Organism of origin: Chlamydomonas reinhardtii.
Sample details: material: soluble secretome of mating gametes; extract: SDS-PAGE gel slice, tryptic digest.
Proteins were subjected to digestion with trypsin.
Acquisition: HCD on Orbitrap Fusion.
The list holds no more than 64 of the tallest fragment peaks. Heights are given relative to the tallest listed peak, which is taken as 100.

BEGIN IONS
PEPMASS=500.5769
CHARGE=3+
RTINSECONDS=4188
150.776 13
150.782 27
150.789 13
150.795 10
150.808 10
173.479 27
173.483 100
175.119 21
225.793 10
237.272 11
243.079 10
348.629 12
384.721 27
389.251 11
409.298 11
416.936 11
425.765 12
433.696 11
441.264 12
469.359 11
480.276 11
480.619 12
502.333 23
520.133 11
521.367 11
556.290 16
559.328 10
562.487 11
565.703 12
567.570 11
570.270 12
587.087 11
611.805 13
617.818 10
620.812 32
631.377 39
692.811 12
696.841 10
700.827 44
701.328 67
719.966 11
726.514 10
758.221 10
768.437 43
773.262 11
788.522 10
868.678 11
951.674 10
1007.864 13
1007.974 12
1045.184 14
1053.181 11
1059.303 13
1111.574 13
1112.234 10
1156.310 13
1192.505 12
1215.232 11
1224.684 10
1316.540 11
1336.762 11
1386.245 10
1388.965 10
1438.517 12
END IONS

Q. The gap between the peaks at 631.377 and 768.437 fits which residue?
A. The spacing of 137.060 matches histidine (H), whose residue mass is 137.059.

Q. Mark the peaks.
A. 175.119: y1 +R, 389.251: y3 +TL, 502.333: y4 +L, 631.377: y5 +E, 768.437: y6 +H, 384.721: y6++, 441.264: y7++ +L, 1111.574: y9 +DD, 556.290: y9++, 620.812: y10++ +E, 700.827: y11++ +C(cam), 611.805: y10-H2O++, 520.133: internal-C(cam)EDD, 701.328: y11++ iso1

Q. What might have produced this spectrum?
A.
* VC(cam)EDDLHELTLR, probability 0.99